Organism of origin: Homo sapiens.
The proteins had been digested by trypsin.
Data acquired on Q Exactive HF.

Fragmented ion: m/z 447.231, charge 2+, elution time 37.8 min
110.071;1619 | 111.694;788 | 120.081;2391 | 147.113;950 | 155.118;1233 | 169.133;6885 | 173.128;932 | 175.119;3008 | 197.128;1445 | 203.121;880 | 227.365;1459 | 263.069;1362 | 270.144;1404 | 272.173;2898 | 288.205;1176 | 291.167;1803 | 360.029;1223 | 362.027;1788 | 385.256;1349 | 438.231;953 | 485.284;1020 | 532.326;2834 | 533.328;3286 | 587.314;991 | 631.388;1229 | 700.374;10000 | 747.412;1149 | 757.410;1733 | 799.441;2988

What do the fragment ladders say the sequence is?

At charge 2+, a precursor m/z of 447.231 gives a neutral mass of 892.447 Da.

Beginning at water plus a proton (19.018), read the y ions from the C-terminus:
y1 175.119: +156.101 = R
y2 272.173: +97.054 = P
y3 385.256: +113.083 = L/I
y4 532.326: +147.070 = F
y5 631.388: +99.062 = V
Last y -> MH+ (whole peptide): 262.07 = a mass that would fit D + M(+15.99), or M + M

So far the sequence reads <gap 262.07>VFLPR, with masses in place of the unread parts. Any L could be I.

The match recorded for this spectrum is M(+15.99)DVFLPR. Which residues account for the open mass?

- M(+15.99)D: calculated 262.062, observed 262.07
The whole peptide comes to 892.448 Da, against 892.447 measured.

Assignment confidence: 0.99
Peaks accounted for: 120.081 = immonium F, 175.119 = y1, 263.069 = b2, 272.173 = y2, 385.256 = y3, 438.231 = prec-H2O^2, 532.326 = y4, 631.388 = y5